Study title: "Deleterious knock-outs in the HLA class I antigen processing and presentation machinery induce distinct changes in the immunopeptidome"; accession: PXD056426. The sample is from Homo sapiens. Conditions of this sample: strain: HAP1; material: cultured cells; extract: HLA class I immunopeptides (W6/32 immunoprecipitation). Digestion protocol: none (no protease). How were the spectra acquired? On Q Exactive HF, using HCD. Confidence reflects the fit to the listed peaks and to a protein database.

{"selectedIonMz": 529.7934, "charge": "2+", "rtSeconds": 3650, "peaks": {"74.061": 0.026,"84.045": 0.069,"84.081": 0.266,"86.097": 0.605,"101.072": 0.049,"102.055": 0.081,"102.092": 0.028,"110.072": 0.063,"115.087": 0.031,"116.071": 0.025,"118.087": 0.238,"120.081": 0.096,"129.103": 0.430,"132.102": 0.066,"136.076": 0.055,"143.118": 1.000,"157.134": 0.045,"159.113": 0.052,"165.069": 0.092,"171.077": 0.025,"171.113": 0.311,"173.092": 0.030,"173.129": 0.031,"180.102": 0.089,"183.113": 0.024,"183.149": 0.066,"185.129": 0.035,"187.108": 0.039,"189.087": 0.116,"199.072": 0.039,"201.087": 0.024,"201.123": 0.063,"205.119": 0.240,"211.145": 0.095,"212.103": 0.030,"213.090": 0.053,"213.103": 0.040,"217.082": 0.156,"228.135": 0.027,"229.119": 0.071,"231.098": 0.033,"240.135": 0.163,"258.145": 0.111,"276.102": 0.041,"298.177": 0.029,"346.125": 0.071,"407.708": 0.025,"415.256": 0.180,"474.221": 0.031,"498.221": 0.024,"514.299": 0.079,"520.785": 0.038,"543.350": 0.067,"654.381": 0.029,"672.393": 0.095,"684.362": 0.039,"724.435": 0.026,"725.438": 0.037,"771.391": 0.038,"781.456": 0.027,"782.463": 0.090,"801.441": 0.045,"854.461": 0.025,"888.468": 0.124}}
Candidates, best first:
* GLSEEKPLSV, probability 0.99
Formula: C46H79N11O17 | Monoisotopic mass: 1057.5655 Da | Mass error: +6.3 ppm | Bonds covered: 7 of 9 | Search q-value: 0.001 | Protein's organism: Homo sapiens | Precursor neutral mass: 1057.572 Da | Order not fixed by the main ion series: G1-L2, P7-L8
Annotation: 84.045 [imm(E-H2O)] | 84.081 [imm(K-NH3)] | 86.097 [imm(L/I)] | 102.055 [imm(E)] | 118.087 [y1] | 143.118 [a2] | 171.113 [b2] | 173.129 [internal LS-CO] | 183.113 [internal LS-H2O] | 183.149 [internal PL-CO] | 187.108 [y2-H2O] | 189.087 [internal SE-CO] | 199.072 [internal SE-H2O] | 201.123 [internal LS] | 205.119 [y2] | 211.145 [internal PL] | 217.082 [internal SE] | 240.135 [b3-H2O] | 258.145 [b3] | 298.177 [internal PLS] | 346.125 [internal SEE] | 415.256 [y4] | 474.221 [internal SEEK] | 498.221 [b5-H2O] | 520.785 [precursor-H2O 2+] | 543.350 [y5] | 654.381 [y6-H2O] | 672.393 [y6] | 801.441 [y7] | 854.461 [b8] | 888.468 [y8]